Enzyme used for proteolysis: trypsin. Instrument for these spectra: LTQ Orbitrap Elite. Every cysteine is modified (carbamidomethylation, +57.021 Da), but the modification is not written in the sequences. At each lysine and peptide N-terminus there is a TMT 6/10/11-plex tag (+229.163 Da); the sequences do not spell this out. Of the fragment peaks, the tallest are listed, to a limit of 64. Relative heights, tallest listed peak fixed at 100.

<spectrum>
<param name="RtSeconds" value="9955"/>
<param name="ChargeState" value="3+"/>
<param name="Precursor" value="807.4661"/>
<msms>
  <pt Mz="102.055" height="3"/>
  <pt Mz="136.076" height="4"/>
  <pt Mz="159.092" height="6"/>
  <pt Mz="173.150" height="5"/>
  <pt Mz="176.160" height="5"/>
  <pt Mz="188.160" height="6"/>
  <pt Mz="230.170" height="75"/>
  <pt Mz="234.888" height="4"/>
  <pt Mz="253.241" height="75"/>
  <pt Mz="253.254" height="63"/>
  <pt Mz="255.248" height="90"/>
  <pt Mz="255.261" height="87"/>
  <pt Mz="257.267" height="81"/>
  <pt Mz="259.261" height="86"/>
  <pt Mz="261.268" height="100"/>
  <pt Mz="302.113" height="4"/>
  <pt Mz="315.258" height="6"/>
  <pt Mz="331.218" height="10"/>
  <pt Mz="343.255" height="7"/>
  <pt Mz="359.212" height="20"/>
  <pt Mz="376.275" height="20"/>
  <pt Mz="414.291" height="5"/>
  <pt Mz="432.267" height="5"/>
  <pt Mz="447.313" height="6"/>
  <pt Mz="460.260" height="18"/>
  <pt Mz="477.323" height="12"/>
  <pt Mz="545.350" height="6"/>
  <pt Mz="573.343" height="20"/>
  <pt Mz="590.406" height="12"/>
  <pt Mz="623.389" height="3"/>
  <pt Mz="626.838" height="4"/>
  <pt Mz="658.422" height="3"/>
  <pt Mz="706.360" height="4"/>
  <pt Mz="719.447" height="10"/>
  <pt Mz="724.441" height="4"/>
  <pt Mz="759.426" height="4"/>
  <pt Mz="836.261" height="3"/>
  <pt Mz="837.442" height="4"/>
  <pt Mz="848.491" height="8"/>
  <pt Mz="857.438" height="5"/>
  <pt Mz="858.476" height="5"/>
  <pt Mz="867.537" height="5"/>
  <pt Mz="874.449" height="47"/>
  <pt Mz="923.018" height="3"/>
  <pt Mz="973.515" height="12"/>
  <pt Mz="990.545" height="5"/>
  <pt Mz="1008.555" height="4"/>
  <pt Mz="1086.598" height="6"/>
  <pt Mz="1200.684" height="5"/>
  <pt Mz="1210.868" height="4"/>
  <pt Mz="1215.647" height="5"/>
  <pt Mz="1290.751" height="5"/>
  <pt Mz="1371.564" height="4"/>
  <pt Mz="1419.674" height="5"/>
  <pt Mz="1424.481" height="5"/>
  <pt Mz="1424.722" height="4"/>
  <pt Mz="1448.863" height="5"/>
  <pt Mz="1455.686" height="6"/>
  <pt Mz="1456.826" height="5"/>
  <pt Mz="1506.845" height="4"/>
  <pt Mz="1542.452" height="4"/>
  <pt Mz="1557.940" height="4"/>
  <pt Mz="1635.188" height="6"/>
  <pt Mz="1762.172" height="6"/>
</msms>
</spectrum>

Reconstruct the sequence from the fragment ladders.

The precursor appears at m/z 807.4661 with charge 3+; its neutral mass is 2419.376 Da.

The y-ion series, read from the C-terminus, with a start of 19.018 (water plus a proton):
y1 376.275: +357.257 = K(+229.16)
y2 477.323: +101.048 = T
y3 590.406: +113.083 = L/I
y4 719.447: +129.041 = E
y5 848.491: +129.044 = E
Subtract the last y ion from the whole peptide (MH+): 1571.89 = a gap, left open

b ions in order from the N-terminus, measured from a proton (1.007):
b1 359.212: +358.205 = E with the terminal +229.16
b2 460.260: +101.048 = T
b3 573.343: +113.083 = L/I
b4 759.426: +186.083 = W
b5 874.449: +115.023 = D
b6 973.515: +99.066 = V
b7 1086.598: +113.083 = L/I
b8 1215.647: +129.049 = E

Between the cleavages of b 1215.647 and y 848.491, by the precursor mass: 357.25 = K(+229.16)

Sequence matched: ETLWDVLEKEELTK (theoretical mass 2419.382 Da). These steps cannot tell L from I.

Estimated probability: 99%
Ion assignments:
- imm(E), 102.055
- imm(W), 159.092
- tag ion, 230.170
- a1, 331.218
- b1, 359.212
- y1, 376.275
- a2, 432.267
- b2, 460.260
- y2, 477.323
- a3, 545.350
- b3, 573.343
- y3, 590.406
- y4, 719.447
- y8^2, 724.441
- b4, 759.426
- y5, 848.491
- b5, 874.449
- b6, 973.515
- b7, 1086.598
- b8, 1215.647